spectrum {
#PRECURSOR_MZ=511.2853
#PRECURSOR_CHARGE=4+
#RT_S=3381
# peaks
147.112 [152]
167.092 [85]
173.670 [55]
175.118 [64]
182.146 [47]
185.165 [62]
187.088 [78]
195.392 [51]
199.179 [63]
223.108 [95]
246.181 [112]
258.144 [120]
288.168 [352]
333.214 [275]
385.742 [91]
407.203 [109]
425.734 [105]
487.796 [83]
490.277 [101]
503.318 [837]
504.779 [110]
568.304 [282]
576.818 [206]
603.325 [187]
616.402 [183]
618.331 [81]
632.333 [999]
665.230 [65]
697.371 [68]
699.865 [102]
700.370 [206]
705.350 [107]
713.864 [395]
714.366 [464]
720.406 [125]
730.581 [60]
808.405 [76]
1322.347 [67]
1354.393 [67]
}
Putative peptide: SYRPVPLH[Carbamidomethyl]QQYIGISVK (confidence 70%)
Observed mass: 2041.112 Da
Fragment assignments:
ion	m/z
y1	147.112
y2	246.181
y3	333.214
y5	503.318
y6	616.402
y12^2	720.406
b3	407.203
b5	603.325
b9^2	568.304
b10^2	632.333
b11^2	713.864
b11-NH3^2	705.350
a2	223.108
internal GIS	258.144
b11^2 13C	714.366

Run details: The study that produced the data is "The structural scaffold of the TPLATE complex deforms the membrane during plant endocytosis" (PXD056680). The sample under study is from Arabidopsis thaliana. For digestion, trypsin was used.